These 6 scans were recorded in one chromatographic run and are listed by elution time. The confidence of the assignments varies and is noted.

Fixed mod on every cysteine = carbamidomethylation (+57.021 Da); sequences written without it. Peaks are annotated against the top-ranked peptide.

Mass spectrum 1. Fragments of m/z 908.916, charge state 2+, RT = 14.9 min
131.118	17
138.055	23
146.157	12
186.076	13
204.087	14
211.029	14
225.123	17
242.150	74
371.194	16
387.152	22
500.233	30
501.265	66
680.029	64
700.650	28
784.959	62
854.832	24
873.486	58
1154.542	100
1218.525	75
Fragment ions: 1218.525 (y_10) | 242.150 (b_2) | 501.265 (y_4) | 500.233 (b_4) | 387.152 (int. QEE) | 225.123 (b_2-NH3) | 371.194 (b_3)
Peptide: LQEEVPSEEQM(+15.99)PQEK 90%

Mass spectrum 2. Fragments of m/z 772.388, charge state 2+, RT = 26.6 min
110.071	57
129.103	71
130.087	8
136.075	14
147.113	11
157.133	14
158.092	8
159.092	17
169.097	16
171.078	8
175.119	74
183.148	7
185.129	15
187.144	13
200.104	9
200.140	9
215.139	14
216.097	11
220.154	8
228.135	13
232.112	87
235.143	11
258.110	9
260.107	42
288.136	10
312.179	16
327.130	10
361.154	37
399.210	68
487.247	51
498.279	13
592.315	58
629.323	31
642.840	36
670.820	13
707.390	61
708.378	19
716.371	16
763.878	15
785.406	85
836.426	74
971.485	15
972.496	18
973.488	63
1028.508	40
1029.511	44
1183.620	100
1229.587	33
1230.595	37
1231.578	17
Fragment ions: 1183.620 (y_11) | 232.112 (a_2) | 175.119 (y_1) | 836.426 (y_8) | 973.488 (y_9) | 707.390 (y_7) | 592.315 (y_11++) | 110.071 (immonium H) | 487.247 (y_9++) | 260.107 (b_2) | 361.154 (b_3) | 642.840 (y_12++) | 763.878 (prec-NH3++) | 158.092 (y_1-NH3)
Peptide: CVTPLHEGFAASVR 90%

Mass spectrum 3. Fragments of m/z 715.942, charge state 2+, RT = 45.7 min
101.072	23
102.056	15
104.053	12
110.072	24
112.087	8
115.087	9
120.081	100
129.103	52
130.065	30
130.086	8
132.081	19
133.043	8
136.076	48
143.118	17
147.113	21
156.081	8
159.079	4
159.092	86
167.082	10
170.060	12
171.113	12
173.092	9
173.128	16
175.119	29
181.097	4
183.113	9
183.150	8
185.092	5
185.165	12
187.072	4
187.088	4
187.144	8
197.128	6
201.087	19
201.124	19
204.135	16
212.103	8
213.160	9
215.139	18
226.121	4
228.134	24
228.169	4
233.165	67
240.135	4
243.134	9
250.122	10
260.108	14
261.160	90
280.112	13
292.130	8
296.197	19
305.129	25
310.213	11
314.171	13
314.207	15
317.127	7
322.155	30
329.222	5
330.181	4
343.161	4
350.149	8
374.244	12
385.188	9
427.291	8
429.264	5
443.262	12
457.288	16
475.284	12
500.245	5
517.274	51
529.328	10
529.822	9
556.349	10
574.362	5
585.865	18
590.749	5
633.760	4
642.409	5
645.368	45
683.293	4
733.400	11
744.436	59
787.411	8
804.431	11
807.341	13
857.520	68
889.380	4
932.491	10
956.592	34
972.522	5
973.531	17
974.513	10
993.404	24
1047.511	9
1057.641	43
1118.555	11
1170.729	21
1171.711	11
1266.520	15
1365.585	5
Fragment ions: 120.081 (immonium F) | 261.160 (b_2) | 857.520 (y_8) | 233.165 (a_2) | 744.436 (y_7) | 517.274 (y_5) | 645.368 (y_6) | 1057.641 (y_10) | 956.592 (y_9) | 175.119 (y_1) | 1170.729 (y_11) | 201.124 (int. TV) | 296.197 (int. LTV-H2O) | 215.139 (int. LT) | 585.865 (y_11++) | 457.288 (b_4-H2O) | 173.128 (int. TV-CO) | 314.207 (int. LTV) | 185.165 (int. VL-CO) | 374.244 (b_3) | 556.349 (b_5-H2O) | 529.328 (y_10++) | 167.082 (int. PS-H2O) | 213.160 (int. VL) | 183.113 (int. TV-H2O) | 187.144 (int. LT-CO) | 112.087 (immonium R-NH3) | 427.291 (int. LLTV) | 197.128 (int. LT-H2O) | 429.264 (y_8++) | 500.245 (y_5-NH3) | 642.409 (y_12++) | 185.092 (int. PS) | 574.362 (b_5) | 159.079 (int. GT) | 228.169 (int. VK) | 343.161 (int. PSGT)
Peptide: FLLTVLVKPSGTR 99%
Probably mixed in: WYQMGIVSWGEGCDRDGK (3+), giving 147.113 (y_1) | 204.135 (y_2) | 350.149 (b_2) | 807.341 (y_7) | 993.404 (y_9) | 1266.520 (y_11) | 1365.585 (y_12)

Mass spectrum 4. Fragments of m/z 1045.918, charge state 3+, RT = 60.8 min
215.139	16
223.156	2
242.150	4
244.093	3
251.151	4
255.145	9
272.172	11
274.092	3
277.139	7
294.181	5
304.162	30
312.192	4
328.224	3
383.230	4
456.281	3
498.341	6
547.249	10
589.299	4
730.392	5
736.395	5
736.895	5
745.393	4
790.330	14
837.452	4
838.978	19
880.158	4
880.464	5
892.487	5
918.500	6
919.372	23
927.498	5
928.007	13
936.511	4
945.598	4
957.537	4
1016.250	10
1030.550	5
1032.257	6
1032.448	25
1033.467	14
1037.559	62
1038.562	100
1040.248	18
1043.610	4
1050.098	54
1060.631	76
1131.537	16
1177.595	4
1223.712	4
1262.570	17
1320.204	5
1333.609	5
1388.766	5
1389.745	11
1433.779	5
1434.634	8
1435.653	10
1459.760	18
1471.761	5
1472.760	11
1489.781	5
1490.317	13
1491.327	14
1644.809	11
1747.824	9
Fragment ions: 1038.562 (y_17++) | 1060.631 (b_9) | 1037.559 (y_8) | 1050.098 (b_18++) | 838.978 (b_14++) | 1040.248 (prec-NH3+++) | 1459.760 (y_12) | 1490.317 (y_25++) | 272.172 (y_2) | 1389.745 (b_12-H2O) | 255.145 (y_2-NH3) | 277.139 (b_2-NH3) | 498.341 (y_4) | 730.392 (y_12++) | 1223.712 (b_10) | 1043.610 (b_9-NH3) | 945.598 (b_8) | 242.150 (int. LQ) | 251.151 (int. HI) | 244.093 (int. QD) | 223.156 (int. HI-CO)
Peptide: RHILAILQDYPSLRPPIDHLCELLPR 90%

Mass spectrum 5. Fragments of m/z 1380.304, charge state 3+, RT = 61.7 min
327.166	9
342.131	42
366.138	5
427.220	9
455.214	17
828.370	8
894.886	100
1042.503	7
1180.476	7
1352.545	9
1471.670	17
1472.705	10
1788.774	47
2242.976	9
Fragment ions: 894.886 (y_16++) | 1788.774 (y_16) | 342.131 (int. PDE) | 455.214 (int. PDEI) | 1471.670 (b_14) | 327.166 (int. PSAA) | 1352.545 (y_12) | 2242.976 (y_20) | 1180.476 (y_10)
Peptide: LGLGIDEDEVTAEEPSAAVPDEIPPLEGDEDASRMEEVD 60%

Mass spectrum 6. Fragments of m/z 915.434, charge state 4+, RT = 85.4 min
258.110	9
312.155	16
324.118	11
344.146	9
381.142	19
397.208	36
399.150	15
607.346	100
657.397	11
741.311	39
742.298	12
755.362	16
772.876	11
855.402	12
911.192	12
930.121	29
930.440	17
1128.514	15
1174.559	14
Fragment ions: 607.346 (y_5) | 741.311 (b_7-H2O) | 397.208 (y_3) | 755.362 (y_12++) | 312.155 (int. PDV) | 1128.514 (y_9) | 399.150 (b_4-NH3) | 1174.559 (y_19++) | 911.192 (prec-NH3++++) | 742.298 (b_7-NH3) | 344.146 (int. IDD) | 258.110 (b_2)
Peptide: QETGIDDIPDVKNDFAFMLHMIDQYDPLYSK 60%

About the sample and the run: Derived from Mus musculus. Conditions of this sample: strain: GAN-KP gastric cancer cells; material: extracellular vesicles from conditioned medium. Digest: trypsin. The peptides were measured on Q Exactive.